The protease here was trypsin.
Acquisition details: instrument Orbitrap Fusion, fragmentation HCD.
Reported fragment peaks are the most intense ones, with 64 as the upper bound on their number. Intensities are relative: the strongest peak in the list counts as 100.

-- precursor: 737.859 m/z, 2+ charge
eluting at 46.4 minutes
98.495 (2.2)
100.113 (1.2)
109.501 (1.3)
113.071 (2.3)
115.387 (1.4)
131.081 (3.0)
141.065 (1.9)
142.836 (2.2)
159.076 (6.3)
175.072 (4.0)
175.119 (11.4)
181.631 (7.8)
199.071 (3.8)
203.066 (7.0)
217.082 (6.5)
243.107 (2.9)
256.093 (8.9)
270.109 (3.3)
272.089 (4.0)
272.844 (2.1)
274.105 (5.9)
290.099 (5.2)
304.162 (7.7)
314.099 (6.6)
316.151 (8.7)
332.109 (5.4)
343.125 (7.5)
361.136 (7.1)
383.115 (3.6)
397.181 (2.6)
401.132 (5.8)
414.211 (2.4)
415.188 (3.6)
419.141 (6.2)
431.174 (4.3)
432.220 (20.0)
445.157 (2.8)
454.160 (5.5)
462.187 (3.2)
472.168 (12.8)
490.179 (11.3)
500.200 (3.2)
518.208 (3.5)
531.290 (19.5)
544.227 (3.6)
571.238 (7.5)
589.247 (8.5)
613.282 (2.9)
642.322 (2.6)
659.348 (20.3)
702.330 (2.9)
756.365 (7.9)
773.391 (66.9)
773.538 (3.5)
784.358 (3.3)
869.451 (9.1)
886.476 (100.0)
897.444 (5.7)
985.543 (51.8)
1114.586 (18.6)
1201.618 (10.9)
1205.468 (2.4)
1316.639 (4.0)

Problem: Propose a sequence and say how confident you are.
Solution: ASDSEVLNQVQER - 0.99

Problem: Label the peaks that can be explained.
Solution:
131.081  a2
141.065  b2-H2O
159.076  b2
175.072  internal-SD-CO
175.119  y1
199.071  internal-SE-H2O
203.066  internal-SD
217.082  internal-SE
243.107  internal-NQ
256.093  b3-H2O
272.089  internal-SDS-H2O
274.105  b3
290.099  internal-SDS
304.162  y2
314.099  internal-DSE-H2O
316.151  internal-SEV
332.109  internal-DSE
343.125  b4-H2O
361.136  b4
414.211  y3-H2O
419.141  internal-SDSE
431.174  internal-DSEV
432.220  y3
462.187  a5
472.168  b5-H2O
490.179  b5
531.290  y4
571.238  b6-H2O
589.247  b6
642.322  y5-NH3
659.348  y5
702.330  b7
756.365  y6-NH3
773.391  y6
869.451  y7-NH3
886.476  y7
985.543  y8
1114.586  y9
1201.618  y10
1316.639  y11

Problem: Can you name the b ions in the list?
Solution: b2, b3, b4, b5, b6 and b7.

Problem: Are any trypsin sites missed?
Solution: No missed cleavages.

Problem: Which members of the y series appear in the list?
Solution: y1, y2, y3, y4, y5, y6, y7, y8, y9, y10 and y11.